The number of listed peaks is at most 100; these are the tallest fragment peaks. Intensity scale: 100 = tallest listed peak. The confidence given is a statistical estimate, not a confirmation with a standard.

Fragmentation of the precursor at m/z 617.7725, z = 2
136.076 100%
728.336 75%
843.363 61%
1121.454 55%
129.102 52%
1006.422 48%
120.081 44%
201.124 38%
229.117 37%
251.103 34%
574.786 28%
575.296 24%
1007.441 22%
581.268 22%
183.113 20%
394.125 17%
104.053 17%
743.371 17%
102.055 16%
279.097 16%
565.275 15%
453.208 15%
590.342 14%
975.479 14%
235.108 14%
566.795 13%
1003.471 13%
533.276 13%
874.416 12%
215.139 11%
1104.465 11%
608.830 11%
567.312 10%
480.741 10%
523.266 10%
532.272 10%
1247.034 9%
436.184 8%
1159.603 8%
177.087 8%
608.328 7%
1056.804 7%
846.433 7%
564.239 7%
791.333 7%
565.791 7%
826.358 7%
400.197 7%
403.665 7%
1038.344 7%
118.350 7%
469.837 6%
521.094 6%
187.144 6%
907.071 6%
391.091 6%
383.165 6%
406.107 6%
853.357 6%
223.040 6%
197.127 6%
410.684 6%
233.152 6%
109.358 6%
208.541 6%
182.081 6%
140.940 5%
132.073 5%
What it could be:
1. LDYDFQRDY 0.99
Mods: none | Elemental formula: C56H75N13O19 | Monoisotopic mass: 1233.5302 Da | Observed mass: 1233.530 Da | Stretches of unproven order: R7-D8
Fragment matches: 120.081: imm F, 136.076: imm Y, 182.081: y1, 201.124: a2, 229.117: b2, 279.097: y2-H2O, 394.125: int DYD, 436.184: y3-NH3, 453.208: y3, 564.239: y4-NH3, 581.268: y4, 728.336: y5, 843.363: y6, 1006.422: y7, 1121.454: y8

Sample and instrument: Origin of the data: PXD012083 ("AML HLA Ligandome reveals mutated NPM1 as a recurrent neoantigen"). Species: Homo sapiens. Conditions of this sample: material: peripheral blood mononuclear cells; clinical group: acute myeloid leukemia; extract: HLA-bound peptides (immunoprecipitation). Measurement was carried out with no protease digestion. Precursors were fragmented using HCD.